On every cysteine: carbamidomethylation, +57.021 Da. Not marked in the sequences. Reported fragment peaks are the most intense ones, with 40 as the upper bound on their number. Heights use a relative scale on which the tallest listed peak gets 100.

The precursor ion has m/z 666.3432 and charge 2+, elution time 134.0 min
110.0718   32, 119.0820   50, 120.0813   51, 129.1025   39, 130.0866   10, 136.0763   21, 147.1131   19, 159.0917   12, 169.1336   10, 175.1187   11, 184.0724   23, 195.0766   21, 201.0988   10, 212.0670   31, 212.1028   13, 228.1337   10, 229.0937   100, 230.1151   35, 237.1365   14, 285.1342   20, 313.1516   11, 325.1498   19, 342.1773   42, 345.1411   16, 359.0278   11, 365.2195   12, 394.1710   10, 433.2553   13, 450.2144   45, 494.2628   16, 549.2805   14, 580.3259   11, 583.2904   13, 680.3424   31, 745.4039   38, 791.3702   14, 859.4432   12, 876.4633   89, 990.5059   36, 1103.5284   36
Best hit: NNLNPVWEAFK - 99%
Modifications: none
Elemental formula: C62H90N16O17
Precursor error: +3.6 ppm
Intensity explained: 55%
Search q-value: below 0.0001
Organism: Homo sapiens
Measured neutral mass: 1330.672 Da
Order taken from the database: P5-V6, A9-F10
Annotation: 147.1131 -> y1; 365.2195 -> y3; 494.2628 -> y4; 680.3424 -> y5; 876.4633 -> y7; 990.5059 -> y8; 229.0937 -> b2; 342.1773 -> b3; 129.1025 -> y1-H2O; 130.0866 -> y1-NH3; 859.4432 -> y7-NH3; 212.0670 -> b2-NH3; 325.1498 -> b3-NH3; 201.0988 -> a2; 212.1028 -> int. NP; 228.1337 -> int. NL; 583.2904 -> int. PVWEA; 120.0813 -> immonium F; 159.0917 -> immonium W

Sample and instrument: The sample material stems from Homo sapiens. Experimental condition: material: brain tissue; clinical group: idiopathic Parkinson's disease. The proteins were cleaved with trypsin. Acquisition details: instrument Q Exactive HF, fragmentation HCD.